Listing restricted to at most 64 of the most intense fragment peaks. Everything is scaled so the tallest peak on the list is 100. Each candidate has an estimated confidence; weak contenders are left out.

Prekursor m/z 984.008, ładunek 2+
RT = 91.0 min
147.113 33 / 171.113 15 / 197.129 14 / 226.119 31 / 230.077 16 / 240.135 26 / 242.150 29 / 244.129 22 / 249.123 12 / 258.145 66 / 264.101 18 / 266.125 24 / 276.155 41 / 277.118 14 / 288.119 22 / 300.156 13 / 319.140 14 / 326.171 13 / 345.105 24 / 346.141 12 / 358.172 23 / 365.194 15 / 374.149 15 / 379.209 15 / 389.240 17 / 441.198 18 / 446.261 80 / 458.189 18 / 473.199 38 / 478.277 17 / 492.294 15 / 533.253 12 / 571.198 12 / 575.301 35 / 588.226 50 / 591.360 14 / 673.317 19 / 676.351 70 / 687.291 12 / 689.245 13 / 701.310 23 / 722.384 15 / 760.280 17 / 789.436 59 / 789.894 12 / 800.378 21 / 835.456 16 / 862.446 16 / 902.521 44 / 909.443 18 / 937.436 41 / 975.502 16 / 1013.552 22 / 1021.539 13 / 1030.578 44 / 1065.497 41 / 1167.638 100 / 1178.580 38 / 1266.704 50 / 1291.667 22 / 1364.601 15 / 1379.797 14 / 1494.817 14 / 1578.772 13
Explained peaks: 147.113 y1, 276.155 y2, 389.240 y3, 446.261 y4, 575.301 y5, 676.351 y6, 789.436 y7, 902.521 y8, 1030.578 y9, 1167.638 y10, 1266.704 y11, 1379.797 y12, 1494.817 y13, 862.446 y15^2, 244.129 b2, 358.172 b3, 473.199 b4, 588.226 b5, 701.310 b6, 800.378 b7, 937.436 b8, 1065.497 b9, 533.253 b9^2, 1178.580 b10, 1291.667 b11, 1578.772 b14, 789.894 b14^2, 258.145 y2-H2O, 1013.552 y9-NH3, 226.119 b2-H2O, 571.198 b5-NH3, 673.317 a6, 909.443 a8, 975.502 precursor-NH3^2, 171.113 int GL, 230.077 int ND, 242.150 int QI, 266.125 int HQ, 288.119 int TEG, 300.156 int EGL, 345.105 int NDD, 365.194 int VHQ, 379.209 int HQI, 458.189 int NDDI, 478.277 int IVHQ, 492.294 int HQIL
Interpretation: DKNDDIVHQILTEGLEK
Confidence in the match: confident, 99%
Could also be: none close
Molecular formula: C84H139N23O31
Calculated mass: 1966.0007 Da
Intensity explained: 84%
Bond coverage: 15 of 16
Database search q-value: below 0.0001
From protein: Uncharacterized hydrolase SAV2581 (SAV2581, Q99R57)

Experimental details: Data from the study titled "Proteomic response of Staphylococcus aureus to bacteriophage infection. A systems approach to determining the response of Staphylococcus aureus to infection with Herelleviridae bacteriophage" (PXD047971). The material is from Staphylococcus aureus. Sample details: strain: SA191REV (sequence type 239); material: cells; medium: LB. Proteins were subjected to digestion with trypsin. MS instrument: Q Exactive HF.